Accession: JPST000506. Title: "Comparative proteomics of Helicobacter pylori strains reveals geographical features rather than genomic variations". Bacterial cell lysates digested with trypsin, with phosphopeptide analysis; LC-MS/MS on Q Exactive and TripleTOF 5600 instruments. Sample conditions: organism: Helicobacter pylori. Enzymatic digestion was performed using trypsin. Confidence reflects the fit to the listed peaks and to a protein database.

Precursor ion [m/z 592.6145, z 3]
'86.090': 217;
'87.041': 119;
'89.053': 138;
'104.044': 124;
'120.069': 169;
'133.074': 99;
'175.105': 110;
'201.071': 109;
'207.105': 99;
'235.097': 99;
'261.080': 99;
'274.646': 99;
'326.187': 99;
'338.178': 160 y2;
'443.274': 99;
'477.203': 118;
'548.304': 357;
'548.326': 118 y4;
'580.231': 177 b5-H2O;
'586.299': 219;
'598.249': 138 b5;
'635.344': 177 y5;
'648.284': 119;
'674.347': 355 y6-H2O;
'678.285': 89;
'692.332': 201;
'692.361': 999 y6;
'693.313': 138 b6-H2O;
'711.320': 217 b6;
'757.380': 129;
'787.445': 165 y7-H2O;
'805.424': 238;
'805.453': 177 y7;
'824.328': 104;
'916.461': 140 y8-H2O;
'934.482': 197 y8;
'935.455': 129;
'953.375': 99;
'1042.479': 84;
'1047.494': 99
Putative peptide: FSFDTIMELGSPIYR, possible or FSFDTIMELGSPLYR, possible